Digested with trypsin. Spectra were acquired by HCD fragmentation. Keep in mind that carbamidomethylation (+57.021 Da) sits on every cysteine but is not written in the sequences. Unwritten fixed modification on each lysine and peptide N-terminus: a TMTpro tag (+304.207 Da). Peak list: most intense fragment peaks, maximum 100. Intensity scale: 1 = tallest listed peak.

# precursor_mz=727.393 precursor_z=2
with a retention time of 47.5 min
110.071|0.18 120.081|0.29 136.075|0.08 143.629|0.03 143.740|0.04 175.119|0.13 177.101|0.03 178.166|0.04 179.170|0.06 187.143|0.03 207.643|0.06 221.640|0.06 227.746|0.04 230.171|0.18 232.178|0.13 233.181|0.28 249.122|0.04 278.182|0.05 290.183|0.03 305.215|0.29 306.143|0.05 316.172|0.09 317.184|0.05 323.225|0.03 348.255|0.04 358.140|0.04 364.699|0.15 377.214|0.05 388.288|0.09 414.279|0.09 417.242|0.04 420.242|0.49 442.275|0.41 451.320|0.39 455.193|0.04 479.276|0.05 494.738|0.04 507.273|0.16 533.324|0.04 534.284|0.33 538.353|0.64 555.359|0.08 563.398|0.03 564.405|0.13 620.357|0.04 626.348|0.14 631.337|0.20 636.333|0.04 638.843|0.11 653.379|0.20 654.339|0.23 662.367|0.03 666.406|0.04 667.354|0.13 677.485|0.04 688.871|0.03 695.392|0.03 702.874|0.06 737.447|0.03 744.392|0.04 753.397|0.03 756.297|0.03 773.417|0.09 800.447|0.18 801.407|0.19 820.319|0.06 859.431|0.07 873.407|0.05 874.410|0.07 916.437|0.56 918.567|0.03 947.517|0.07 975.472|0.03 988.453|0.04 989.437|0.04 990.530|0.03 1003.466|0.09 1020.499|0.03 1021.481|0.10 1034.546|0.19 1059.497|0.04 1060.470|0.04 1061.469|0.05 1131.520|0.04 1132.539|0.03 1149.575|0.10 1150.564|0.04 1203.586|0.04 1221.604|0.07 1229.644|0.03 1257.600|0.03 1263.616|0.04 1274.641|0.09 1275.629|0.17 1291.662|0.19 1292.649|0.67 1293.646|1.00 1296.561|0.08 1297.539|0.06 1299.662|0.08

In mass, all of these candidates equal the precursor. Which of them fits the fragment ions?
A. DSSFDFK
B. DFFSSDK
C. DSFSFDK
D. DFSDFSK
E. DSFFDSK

The answer is E, DSFFDSK.

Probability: 0.99
Fragment matches:
451.320 y1 +K
538.353 y2 +S
653.379 y3 +D
800.447 y4 +F
947.517 y5 +F
1034.546 y6 +S
420.242 b1 +D
507.273 b2 +S
654.339 b3 +F
801.407 b4 +F
916.437 b5 +D
1003.466 b6 +S
636.333 b3-H2O
479.276 a2
626.348 a3
773.417 a4
975.472 a6
120.081 F immonium
305.215 cleaved tag